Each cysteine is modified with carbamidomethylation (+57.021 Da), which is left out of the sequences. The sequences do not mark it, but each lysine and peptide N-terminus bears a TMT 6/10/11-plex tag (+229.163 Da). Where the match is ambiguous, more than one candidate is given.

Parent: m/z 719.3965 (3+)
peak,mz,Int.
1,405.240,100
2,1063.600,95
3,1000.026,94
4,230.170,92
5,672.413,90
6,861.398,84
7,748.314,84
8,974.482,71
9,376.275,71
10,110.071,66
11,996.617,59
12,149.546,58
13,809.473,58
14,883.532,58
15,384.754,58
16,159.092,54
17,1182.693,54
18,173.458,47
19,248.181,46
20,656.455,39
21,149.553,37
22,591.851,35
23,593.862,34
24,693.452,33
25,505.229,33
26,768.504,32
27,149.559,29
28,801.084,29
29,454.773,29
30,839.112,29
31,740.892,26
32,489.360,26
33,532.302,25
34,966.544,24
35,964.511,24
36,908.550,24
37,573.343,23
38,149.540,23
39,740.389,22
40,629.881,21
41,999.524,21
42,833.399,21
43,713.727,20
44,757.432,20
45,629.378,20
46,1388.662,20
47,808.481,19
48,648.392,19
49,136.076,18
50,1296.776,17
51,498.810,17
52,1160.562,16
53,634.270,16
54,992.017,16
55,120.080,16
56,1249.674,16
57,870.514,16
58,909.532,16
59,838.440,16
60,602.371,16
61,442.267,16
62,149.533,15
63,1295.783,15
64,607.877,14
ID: DQEMQLIHEISNLK
Match probability: 80%
Neutral mass: 2155.168 Da
Marked peaks: 110.071 Imm-H, 230.170 tag ion, 376.275 y1, 489.360 y2, 591.851 y8++, 648.392 y9++, 672.413 y4-H2O, 713.727 parent-NH3+++, 833.399 a5, 861.398 b5, 974.482 b6, 1182.693 y8, 1295.783 y9, 1296.776 y9 iso1

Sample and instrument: The biological source of the sample is Homo sapiens. Sample details: material: sperm from semen; clinical group: normal. The protease here was trypsin. Run on Orbitrap Fusion, fragmented with HCD.